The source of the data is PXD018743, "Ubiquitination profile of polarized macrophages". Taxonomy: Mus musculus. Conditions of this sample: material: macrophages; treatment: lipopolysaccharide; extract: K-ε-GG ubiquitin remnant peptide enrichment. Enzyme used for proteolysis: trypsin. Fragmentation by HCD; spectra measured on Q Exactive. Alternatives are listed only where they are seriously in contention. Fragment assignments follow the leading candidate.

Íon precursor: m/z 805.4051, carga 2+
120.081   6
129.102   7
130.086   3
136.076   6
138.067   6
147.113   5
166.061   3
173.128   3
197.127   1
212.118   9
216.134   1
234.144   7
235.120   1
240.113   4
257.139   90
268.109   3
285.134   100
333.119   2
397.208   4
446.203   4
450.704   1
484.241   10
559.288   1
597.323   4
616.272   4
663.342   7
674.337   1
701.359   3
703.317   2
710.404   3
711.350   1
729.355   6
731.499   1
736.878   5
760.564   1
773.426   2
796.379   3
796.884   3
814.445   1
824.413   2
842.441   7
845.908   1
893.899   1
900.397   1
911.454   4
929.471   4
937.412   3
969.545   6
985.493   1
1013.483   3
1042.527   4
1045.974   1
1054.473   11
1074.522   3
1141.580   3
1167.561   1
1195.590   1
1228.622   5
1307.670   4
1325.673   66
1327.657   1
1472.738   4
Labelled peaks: 147.113 [y1 +K]; 234.144 [y2 +S]; 397.208 [y3 +Y]; 484.241 [y4 +S]; 597.323 [y5 +I]; 710.404 [y6 +L]; 1042.527 [y8 +NW(diox)]; 1141.580 [y9 +V]; 1228.622 [y10 +S]; 1325.673 [y11 +P]; 663.342 [y11++]; 1472.738 [y12 +F]; 736.878 [y12++]; 285.134 [b2 +HF]; 900.397 [b7]; 450.704 [b7++]; 1013.483 [b8 +L]; 129.102 [y1-H2O]; 130.086 [y1-NH3]; 216.134 [y2-H2O]; 911.454 [y7-NH3]; 1307.670 [y11-H2O]; 1195.590 [b10-H2O]; 257.139 [a2]; 985.493 [a8]; 796.884 [parent-NH3++]; 333.119 [int(NW(diox))]; 446.203 [int(NW(diox)L)]; 559.288 [int(NW(diox)LI)]; 616.272 [int(PSVNW(diox))]; 729.355 [int(PSVNW(diox)L)]; 120.081 [F immonium]; 136.076 [Y immonium]
First choice: HFPSVNW(diox)LISYSK
Chance of being right: 90%
Monoisotopic mass: 1608.7936 Da
Backbone bonds with an ion: 11 of 12
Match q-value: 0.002
Organism: Mus musculus
Observed mass: 1608.796 Da
Residues the ladder does not order: N6-W7